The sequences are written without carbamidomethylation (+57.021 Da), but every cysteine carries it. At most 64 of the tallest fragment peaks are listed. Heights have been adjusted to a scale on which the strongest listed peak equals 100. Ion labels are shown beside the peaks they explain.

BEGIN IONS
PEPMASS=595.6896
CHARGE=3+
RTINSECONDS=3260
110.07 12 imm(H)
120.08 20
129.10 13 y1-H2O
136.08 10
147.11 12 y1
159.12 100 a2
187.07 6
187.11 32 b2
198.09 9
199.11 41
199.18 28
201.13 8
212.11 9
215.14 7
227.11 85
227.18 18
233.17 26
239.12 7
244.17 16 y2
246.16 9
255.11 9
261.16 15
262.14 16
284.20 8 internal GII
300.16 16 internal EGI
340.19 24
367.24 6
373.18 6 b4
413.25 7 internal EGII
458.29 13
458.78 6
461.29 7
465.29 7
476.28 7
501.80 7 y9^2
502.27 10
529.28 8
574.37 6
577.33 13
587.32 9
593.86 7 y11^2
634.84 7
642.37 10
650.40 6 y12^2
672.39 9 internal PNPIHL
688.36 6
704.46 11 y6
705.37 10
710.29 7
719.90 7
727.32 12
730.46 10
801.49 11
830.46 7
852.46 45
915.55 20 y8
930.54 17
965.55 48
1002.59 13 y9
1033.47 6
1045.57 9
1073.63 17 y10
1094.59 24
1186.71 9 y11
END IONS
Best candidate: SVEGIILASPNPIHLPK, 0.99
Elemental formula: C82H137N21O23
Theoretical neutral mass: 1784.0196 Da
Mass error: +15.3 ppm
Intensity explained: 32%
Neutral mass: 1784.047 Da
Stretches of unproven order: S1-V2, E3-G4, P10-N11, P12-L15

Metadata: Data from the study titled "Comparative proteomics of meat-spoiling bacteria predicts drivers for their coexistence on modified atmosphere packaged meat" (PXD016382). Sample conditions: material: bacterial cells; medium: meat simulation medium; time: exponential growth phase. Proteolysis was carried out with trypsin. MS2 spectra: HCD, acquired on Q Exactive HF-X.